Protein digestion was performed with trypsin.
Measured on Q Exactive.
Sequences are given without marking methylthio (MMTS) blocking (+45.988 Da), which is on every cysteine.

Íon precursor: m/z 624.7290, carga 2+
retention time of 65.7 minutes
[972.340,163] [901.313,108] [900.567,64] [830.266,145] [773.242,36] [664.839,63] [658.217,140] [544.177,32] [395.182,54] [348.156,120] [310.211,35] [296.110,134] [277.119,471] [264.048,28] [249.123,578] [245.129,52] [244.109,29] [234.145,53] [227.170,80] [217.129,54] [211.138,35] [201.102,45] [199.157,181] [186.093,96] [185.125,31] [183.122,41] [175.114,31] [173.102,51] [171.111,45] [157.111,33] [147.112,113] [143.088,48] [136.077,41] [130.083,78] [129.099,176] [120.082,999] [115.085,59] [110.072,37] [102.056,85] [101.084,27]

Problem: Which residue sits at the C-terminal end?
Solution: K = lysine.

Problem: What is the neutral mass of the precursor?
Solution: It comes to 1247.443 Da, via (m/z − 1.00728) × 2.

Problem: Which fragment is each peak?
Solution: imm. E 102.06, imm. F 120.08, y1 147.11, a2 249.12, int. GGC 264.05, b2 277.12, y2 296.11, b3 348.16, y3 395.18, y4 544.18, y6 658.22, y7 773.24, y8 830.27, y9 901.31, y10 972.34

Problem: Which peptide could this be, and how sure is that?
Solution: FEAAGDGGCVCK - 99%